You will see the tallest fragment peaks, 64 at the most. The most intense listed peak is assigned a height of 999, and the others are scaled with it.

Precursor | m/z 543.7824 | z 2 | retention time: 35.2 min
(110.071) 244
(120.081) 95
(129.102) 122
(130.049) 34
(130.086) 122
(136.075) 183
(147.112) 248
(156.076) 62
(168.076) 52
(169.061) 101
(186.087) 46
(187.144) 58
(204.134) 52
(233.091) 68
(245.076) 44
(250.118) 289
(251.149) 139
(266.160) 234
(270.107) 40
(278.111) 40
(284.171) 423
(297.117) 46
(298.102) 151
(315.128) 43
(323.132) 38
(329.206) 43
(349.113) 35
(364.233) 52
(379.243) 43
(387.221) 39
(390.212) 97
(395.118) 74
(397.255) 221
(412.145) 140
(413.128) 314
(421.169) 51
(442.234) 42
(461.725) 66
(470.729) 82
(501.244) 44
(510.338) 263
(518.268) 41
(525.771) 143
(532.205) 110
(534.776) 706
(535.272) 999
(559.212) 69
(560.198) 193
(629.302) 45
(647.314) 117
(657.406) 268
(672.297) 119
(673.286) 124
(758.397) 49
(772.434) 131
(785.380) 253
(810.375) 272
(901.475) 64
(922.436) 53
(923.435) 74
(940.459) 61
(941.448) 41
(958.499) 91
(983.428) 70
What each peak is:
110.071,imm H
120.081,imm F
129.102,y(1)-H2O
130.086,y(1)-NH3
147.112,y(1)
168.076,b(2)-H2O
169.061,b(2)-NH3
186.087,b(2)
245.076,internal ED
251.149,internal LH
266.160,y(2)-H2O
284.171,y(2)
297.117,b(3)-H2O
298.102,b(3)-NH3
315.128,b(3)
329.206,y(5)++
364.233,internal LLH
379.243,y(3)-H2O
397.255,y(3)
412.145,b(4)-H2O
413.128,b(4)-NH3
442.234,y(7)-H2O++
461.725,b(8)-H2O++
470.729,b(8)++
510.338,y(4)
534.776,precursor-H2O++
535.272,precursor-NH3++
559.212,b(5)-H2O
560.198,b(5)-NH3
657.406,y(5)
672.297,b(6)-H2O
673.286,b(6)-NH3
772.434,y(6)
785.380,b(7)-H2O
901.475,y(7)
922.436,b(8)-H2O
940.459,b(8)
958.499,y(8)
Best hit: QGEDFLLHK, 0.99
Calculated mass: 1085.5506 Da; Precursor mass error: -0.3 ppm; Neutral mass: 1085.550 Da

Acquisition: Sample organism: Homo sapiens. The protease used was trypsin. The fragmentation method was HCD.